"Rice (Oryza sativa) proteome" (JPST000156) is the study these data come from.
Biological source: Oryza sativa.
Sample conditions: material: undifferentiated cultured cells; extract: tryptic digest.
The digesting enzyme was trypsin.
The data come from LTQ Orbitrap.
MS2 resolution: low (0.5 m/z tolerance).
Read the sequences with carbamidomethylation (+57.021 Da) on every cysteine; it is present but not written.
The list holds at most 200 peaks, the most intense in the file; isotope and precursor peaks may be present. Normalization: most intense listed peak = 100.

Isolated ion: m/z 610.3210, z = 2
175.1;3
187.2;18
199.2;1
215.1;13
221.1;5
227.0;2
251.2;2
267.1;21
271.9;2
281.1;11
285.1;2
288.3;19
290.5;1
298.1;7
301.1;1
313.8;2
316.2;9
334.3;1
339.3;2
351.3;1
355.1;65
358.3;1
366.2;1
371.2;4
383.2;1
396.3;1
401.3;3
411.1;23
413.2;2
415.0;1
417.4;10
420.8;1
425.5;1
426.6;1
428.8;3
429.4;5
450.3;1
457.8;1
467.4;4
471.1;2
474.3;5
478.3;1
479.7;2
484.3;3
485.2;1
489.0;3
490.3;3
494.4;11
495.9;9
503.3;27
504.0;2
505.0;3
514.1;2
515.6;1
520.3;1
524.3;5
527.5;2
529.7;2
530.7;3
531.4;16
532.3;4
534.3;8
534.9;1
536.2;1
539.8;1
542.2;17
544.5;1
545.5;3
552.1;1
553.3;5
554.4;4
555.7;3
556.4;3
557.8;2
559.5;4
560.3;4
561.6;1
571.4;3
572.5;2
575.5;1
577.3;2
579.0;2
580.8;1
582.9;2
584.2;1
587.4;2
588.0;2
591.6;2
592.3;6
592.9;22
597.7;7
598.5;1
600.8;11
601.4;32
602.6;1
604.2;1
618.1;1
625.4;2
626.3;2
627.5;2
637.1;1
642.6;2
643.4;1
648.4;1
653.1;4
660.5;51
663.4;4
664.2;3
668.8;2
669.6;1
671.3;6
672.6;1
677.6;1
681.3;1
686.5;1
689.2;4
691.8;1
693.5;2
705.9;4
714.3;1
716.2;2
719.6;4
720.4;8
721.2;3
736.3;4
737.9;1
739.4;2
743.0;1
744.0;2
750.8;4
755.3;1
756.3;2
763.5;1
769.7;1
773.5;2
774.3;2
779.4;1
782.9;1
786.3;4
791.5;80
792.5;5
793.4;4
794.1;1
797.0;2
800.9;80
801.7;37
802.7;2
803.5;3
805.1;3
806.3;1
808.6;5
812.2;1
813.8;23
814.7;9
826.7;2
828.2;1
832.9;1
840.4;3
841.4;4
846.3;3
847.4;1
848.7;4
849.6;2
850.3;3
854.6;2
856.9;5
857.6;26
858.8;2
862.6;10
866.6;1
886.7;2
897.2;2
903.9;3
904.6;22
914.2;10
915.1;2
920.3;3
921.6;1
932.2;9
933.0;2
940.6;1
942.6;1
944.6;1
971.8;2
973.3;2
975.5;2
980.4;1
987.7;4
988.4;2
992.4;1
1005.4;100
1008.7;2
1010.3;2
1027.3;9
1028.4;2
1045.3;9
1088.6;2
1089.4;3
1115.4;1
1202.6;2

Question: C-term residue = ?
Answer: R (arginine).

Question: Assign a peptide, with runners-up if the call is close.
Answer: TITLMENEIR
Probability correct: 99%
Other contenders: none

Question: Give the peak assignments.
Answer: y1 (175.1), y3 (417.4), y4 (531.4), y5 (660.5), y6 (791.5), y7 (904.6), y8 (1005.4), b2 (215.1), b3 (316.2), b4 (429.4), b7 (803.5), y8-H2O++ (494.4), a2 (187.2), y2 or a3 (288.3), p-H2O++ (601.4), y4 M+1 (532.3), y6 M+1 (792.5)